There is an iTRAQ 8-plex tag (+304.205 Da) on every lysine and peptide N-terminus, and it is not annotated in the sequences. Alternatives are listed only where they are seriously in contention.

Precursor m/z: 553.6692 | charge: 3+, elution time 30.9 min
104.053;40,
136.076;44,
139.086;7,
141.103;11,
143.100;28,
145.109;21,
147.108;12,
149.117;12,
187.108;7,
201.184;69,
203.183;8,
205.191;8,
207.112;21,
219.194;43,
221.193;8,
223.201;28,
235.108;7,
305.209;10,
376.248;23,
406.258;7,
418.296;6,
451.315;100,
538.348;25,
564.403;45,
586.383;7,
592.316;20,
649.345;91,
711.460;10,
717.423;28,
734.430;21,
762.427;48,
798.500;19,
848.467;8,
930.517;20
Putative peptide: TADGIVSFLK
Posterior probability: 99%
Calculated monoisotopic mass: 1657.9864 Da; Bonds covered: 8 of 9; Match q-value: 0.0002; Precursor neutral mass: 1657.986 Da; Order not shown by the fragments: A2-D3
Annotated peaks:
104.053;40 unknown,
136.076;44 unknown,
139.086;7 unknown,
141.103;11 unknown,
143.100;28 unknown,
145.109;21 unknown,
147.108;12 unknown,
149.117;12 unknown,
187.108;7 internal-VS,
201.184;69 unknown,
203.183;8 unknown,
205.191;8 unknown,
207.112;21 internal-SF-CO,
219.194;43 unknown,
221.193;8 unknown,
223.201;28 unknown,
235.108;7 internal-SF,
305.209;10 cleaved tag,
376.248;23 unknown,
406.258;7 b1,
418.296;6 unknown,
451.315;100 y1,
538.348;25 unknown,
564.403;45 y2,
586.383;7 unknown,
592.316;20 b3,
649.345;91 b4,
711.460;10 y3,
717.423;28 unknown,
734.430;21 a5,
762.427;48 b5,
798.500;19 y4,
848.467;8 unknown,
930.517;20 b7-H2O

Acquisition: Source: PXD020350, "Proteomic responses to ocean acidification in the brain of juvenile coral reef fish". In terms of species, the sample is from Acanthochromis polyacanthus. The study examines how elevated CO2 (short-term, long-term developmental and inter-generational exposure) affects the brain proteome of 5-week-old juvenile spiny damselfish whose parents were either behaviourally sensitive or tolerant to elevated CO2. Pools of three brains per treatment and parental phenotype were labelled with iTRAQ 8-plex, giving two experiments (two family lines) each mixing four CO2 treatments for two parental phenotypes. Sample details: material: whole brain; time: juvenile, 5 weeks old; extract: protein, tryptic peptides, SCX fractionated; mixed channels: control and elevated CO2 (short-term, long-term, inter-generational) for sensitive and tolerant parental phenotypes. Digest: trypsin. MS used: Q Exactive HF.